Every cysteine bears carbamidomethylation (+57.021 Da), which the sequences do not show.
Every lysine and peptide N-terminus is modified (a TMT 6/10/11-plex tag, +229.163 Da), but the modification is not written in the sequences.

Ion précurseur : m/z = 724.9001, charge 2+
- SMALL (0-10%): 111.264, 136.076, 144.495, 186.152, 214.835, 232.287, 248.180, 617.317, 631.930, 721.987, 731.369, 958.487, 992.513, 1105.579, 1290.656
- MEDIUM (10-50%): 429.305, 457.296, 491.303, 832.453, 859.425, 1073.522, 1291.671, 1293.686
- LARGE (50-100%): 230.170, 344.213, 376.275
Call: NLCNQVDK - 99%
Modified residues: only the fixed ones | Molecular formula: C55[13C]8H107N15[15N]2O19S | Precursor mass error: -0.2 ppm | Matched intensity: 76% | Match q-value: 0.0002 | Source protein: Tyrosine-protein kinase Fer (FER, P16591) | Residues: 48-55 | Taxon: Homo sapiens | Residues the ladder does not order: C3-N4
Fragment assignments:
376.28: y1
491.30: y2
992.51: y6
1105.58: y7
344.21: b1
457.30: b2
731.37: b4
859.43: b5
958.49: b6
1073.52: b7
429.31: a2
230.17: tag ion

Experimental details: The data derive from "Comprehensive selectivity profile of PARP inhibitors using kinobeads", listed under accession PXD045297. Sampled organism(s): Homo sapiens. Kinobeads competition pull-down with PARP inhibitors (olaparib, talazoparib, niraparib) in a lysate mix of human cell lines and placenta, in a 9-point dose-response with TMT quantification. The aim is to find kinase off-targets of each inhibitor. Conditions of this sample: material: lysate mix of HEK293, K-562, HepG2 cells and placenta; method: kinobeads pull-down, TMT labelled. For digestion, trypsin was used.